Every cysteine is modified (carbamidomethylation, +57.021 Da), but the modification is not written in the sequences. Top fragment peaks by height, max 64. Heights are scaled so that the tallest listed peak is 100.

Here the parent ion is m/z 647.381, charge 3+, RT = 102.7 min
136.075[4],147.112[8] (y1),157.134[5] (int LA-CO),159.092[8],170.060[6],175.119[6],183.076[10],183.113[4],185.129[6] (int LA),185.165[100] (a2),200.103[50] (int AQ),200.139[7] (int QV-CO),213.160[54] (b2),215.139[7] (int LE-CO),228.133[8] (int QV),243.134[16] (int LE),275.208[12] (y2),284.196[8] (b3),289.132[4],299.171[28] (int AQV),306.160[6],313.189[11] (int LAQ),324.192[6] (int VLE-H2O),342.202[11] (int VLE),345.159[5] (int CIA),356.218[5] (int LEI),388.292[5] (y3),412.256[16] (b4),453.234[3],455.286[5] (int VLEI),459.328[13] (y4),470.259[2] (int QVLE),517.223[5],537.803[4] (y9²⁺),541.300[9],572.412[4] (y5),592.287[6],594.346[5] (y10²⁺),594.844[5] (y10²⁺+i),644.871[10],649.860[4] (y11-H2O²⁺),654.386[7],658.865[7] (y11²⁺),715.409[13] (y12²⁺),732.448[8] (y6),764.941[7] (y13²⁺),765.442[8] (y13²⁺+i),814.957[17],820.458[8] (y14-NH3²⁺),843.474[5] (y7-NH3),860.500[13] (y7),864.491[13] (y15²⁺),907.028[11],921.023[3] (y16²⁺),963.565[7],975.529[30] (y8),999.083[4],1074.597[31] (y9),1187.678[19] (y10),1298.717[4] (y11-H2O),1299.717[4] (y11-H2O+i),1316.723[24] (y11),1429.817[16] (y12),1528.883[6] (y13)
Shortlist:
  VLAQVLEIVDQCIALKK	0.99
Modified residues: only the fixed ones | Monoisotopic mass: 1939.1176 Da | Matched intensity: 83% | Protein match: Aminopeptidase (MXAN_7158, Q1CWF2) | Organism: Myxococcus xanthus | Order taken from the database: none

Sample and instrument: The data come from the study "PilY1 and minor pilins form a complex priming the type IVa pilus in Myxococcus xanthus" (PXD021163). The material is from Myxococcus xanthus DK 1622. Conditions of this sample: strain: DK1622 derivative. Proteins were proteolysed with trypsin. Spectra were acquired on Q Exactive.